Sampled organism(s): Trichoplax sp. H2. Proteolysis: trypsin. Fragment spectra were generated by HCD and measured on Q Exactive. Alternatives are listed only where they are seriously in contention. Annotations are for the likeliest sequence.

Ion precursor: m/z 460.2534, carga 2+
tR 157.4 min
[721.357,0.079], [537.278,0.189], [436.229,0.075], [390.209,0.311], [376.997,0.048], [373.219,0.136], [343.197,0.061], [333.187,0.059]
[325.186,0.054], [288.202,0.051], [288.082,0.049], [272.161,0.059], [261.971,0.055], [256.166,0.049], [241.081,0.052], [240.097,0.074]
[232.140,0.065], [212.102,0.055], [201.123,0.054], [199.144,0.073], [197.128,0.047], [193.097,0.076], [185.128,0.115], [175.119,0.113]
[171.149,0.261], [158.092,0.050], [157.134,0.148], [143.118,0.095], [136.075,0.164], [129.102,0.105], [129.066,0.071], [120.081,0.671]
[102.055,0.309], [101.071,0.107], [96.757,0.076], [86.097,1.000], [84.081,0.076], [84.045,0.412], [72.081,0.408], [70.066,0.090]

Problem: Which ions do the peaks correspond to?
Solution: 175.119 = y1; 232.140 = y2; 436.229 = y4; 721.357 = y7; 199.144 = b2; 256.166 = b3; 158.092 = y1-17; 171.149 = a2; 72.081 = immonium V; 86.097 = immonium L/I; 120.081 = immonium F

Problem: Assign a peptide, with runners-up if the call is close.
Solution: VVGIDFGGR
P(correct): 0.98
Likely interfering peptide: IASALEEQFGTGR, charge 3, m/z 460.24; its peaks: 185.128 = b2; 272.161 = b3; 333.187 = y3; 343.197 = b4; 390.209 = y4; 537.278 = y5